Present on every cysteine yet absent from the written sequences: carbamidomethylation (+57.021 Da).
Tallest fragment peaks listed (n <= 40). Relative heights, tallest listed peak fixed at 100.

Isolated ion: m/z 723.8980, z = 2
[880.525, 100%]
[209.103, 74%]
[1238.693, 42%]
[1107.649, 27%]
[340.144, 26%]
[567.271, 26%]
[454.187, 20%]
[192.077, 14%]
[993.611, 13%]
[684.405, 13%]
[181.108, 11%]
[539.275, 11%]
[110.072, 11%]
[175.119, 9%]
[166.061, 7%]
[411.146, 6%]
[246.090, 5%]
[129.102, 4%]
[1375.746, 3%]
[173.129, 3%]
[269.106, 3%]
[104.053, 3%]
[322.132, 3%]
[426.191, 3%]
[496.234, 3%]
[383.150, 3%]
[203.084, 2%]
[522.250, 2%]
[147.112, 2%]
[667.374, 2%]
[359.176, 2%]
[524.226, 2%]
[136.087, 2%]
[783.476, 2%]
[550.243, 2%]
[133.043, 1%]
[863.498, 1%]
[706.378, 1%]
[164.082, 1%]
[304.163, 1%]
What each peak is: {"y1": 175.119, "y2": 304.163, "y6": 684.405, "y7": 783.476, "y8": 880.525, "y9": 993.611, "y10": 1107.649, "y11": 1238.693, "y12": 1375.746, "b2": 209.103, "b3": 340.144, "b4": 454.187, "b5": 567.271, "y6-NH3": 667.374, "y8-NH3": 863.498, "b3-H2O": 322.132, "b5-NH3": 550.243, "a2": 181.108, "a4": 426.191, "a5": 539.275, "internal MN": 246.090, "internal HM": 269.106, "internal MNL": 359.176, "internal HMN": 383.150, "internal HMNL": 496.234, "immonium M": 104.053, "immonium H": 110.072}
Best hit: AHMNLPVPALVER, confident, 99%
Modifications: none
Calculated monoisotopic mass: 1445.7813 Da
Mass error: +0.1 ppm
Bond coverage: 9 of 12
Precursor neutral mass: 1445.781 Da
Order not shown by the fragments: P8-V11

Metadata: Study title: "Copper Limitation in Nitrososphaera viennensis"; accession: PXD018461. Species sampled: Nitrososphaera viennensis EN76. The sample: strain: EN76; material: cells; treatment: copper limitation (TETA chelator); time: 13 days; extract: TRIzol protein extract. Protein digestion was performed with trypsin. Mass spectrometer: Q Exactive Plus. Charge deconvolution was applied to those fragments whose charge was readable.